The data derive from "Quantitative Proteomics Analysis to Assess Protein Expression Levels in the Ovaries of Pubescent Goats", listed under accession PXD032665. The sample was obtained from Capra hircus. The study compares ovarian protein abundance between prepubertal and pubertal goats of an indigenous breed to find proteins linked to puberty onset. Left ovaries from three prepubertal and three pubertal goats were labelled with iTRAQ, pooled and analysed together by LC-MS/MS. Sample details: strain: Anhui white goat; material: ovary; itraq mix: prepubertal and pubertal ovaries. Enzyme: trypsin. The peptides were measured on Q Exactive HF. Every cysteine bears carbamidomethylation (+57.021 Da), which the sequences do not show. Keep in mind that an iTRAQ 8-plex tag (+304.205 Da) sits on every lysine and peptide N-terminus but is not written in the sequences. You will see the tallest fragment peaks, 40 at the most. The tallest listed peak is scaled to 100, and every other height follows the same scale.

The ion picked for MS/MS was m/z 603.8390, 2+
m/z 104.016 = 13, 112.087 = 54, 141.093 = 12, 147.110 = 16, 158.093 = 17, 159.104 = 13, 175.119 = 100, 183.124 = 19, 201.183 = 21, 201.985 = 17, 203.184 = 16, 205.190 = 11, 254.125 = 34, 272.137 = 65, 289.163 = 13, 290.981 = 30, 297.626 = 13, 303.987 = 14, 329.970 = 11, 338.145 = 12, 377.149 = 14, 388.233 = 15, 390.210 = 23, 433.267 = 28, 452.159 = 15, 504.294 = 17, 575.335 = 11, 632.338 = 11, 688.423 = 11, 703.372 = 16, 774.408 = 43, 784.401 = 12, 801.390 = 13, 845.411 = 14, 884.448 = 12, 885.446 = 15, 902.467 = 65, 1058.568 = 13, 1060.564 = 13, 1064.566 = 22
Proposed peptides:
* QAALESQR (0.99)
Molecular formula: C43[13C]7H87N16[15N]O17
Intensity explained: 36%
Bond coverage: 6 of 7
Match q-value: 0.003
Fragment assignments: Imm-R-NH3 = 112.087 | y1-NH3 = 158.093 | y1 = 175.119 | y3 = 390.210 | b1 = 433.267 | b3 = 575.335 | y5 = 632.338 | b4 = 688.423 | y6 = 703.372 | y7 = 774.408